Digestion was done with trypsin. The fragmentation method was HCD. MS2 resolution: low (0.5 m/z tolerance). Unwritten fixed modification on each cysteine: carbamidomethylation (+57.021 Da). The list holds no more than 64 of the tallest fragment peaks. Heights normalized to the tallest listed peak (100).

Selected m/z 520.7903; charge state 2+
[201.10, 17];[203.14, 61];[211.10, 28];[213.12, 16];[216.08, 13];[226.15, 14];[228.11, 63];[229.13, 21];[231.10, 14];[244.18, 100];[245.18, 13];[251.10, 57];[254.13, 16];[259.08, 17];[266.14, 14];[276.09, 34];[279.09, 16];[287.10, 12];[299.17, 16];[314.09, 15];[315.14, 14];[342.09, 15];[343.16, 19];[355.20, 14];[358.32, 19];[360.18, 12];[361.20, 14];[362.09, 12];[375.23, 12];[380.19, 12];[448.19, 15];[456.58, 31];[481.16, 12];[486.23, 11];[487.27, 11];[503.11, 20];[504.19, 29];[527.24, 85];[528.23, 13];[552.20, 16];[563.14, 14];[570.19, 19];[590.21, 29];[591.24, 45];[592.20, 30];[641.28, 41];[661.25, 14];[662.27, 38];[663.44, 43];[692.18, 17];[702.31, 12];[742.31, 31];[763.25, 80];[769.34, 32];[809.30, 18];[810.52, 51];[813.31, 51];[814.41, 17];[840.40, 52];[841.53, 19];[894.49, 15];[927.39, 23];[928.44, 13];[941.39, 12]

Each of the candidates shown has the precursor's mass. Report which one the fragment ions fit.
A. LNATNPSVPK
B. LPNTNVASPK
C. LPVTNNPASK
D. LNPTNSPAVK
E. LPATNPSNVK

Candidate A. b and y ions matched: 10 for A, 6 for B, 4 for C, 6 for D and 5 for E.

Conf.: almost certain, 99%
Peak annotations:
y2: 244.18
y3: 343.16
y5: 527.24
y6: 641.28
y7: 742.31
y8: 813.31
y9: 927.39
b2: 228.11
b3: 299.17
b9: 894.49
b2-NH3: 211.10
a5: 486.23
y5 iso1: 528.23
y8 iso1: 814.41
y9 iso1: 928.44